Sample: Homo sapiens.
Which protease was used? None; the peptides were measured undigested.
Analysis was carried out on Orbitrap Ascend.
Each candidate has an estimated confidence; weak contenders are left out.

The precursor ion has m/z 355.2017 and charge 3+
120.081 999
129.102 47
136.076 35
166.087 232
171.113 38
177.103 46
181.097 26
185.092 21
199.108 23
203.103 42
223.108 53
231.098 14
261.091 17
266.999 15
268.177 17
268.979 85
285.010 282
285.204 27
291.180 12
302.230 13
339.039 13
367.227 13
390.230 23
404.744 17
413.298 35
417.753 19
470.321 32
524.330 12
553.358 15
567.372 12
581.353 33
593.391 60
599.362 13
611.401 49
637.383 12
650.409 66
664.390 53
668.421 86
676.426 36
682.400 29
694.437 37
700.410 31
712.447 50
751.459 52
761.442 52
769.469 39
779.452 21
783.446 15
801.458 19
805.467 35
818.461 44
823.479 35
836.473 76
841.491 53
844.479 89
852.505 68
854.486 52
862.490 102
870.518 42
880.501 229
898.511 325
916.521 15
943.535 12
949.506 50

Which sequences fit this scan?
RKKPTTEGF (prob. 0.99)

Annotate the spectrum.
120.081 -> imm F | 898.511 -> b8 | 166.087 -> y1 | 880.501 -> b8-H2O | 593.391 -> b5-H2O | 841.491 -> b7 | 223.108 -> y2 | 712.447 -> b6 | 611.401 -> b5 | 203.103 -> int TT | 870.518 -> a8 | 171.113 -> int PT-CO | 694.437 -> b6-H2O | 413.298 -> b3 | 823.479 -> b7-H2O | 285.204 -> b2 | 181.097 -> int PT-H2O | 199.108 -> int PT | 185.092 -> int TT-H2O | 268.177 -> b2-NH3 | 231.098 -> int TE

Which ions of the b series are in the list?
b2, b3, b5, b6, b7 and b8.

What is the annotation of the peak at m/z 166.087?
The ion observed at m/z 166.087 is y1. It represents the last residue (F), charge 1+.

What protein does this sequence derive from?
Protein ENL (MLLT1, Q03111), residues 20 to 28.

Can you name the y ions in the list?
y1 and y2.